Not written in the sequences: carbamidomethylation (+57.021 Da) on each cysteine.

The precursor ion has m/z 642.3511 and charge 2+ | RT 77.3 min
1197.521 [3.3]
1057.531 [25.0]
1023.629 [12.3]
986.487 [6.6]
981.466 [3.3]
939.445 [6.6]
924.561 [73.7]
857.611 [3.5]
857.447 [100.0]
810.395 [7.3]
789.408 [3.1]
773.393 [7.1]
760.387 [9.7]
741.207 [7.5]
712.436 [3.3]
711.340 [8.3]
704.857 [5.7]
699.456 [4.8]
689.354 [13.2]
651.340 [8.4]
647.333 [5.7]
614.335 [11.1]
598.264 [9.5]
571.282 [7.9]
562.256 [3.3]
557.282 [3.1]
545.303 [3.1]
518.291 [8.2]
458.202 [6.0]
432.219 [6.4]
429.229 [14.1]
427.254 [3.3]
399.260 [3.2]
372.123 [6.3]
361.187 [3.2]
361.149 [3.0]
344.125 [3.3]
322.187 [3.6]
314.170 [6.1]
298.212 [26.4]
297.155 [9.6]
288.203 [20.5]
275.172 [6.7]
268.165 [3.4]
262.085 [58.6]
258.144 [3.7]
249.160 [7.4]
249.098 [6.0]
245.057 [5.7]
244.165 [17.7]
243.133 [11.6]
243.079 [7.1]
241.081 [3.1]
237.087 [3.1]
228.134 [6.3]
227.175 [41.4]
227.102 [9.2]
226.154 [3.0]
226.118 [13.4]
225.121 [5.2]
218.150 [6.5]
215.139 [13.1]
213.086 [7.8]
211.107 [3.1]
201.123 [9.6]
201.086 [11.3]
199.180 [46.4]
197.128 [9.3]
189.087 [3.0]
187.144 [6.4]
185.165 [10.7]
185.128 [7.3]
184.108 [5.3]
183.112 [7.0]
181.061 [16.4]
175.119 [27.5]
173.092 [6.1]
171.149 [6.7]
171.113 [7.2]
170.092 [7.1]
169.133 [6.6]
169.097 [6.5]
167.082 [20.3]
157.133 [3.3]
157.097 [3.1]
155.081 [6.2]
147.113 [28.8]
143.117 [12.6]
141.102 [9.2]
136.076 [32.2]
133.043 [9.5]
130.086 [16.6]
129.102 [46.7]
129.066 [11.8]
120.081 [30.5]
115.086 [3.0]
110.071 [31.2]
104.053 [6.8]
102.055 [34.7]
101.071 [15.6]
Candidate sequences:
- LLAEPAGSLAGER, 0.99
Calculated monoisotopic mass: 1282.6881 Da
Cleavages seen: 9 of 12
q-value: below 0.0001
Protein: Inositol-tetrakisphosphate 1-kinase (Itpk1, Q8BYN3)
Protein's organism: Mus musculus
Neutral mass: 1282.688 Da
Order not shown by the fragments: G7-S8, G11-E12
Fragment assignments: 857.447 y9, 199.180 a2, 227.175 b2, 102.055 imm(E), 175.119 y1, 298.212 b3, 1057.531 y11, 429.229 y9^2+, 226.118 internal-PAG, 689.354 y7, 760.387 y8, 986.487 y10, 432.219 y4, 314.170 internal-LAE, 258.144 internal-GSL, 427.254 b4, 361.187 y3, 399.260 a4, 545.303 y5
Further peaks fit a co-eluting peptide: QMEVQLEEEYEDKQK (3+), giving 147.113 y1, 275.172 y2, 518.291 y4, 647.333 y5, 810.395 y6, 939.445 y7, 1197.521 y9

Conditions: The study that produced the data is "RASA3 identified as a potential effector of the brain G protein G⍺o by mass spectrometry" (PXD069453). Material from Mus musculus was analysed. Sample conditions: material: whole brain lysate immunoprecipitate; treatment: anti-Gαo IP, GTPγS; dose: 100 µM nucleotide; extract: gel plug in-gel tryptic digest. Enzyme: trypsin. The peptides were measured on Q Exactive Plus.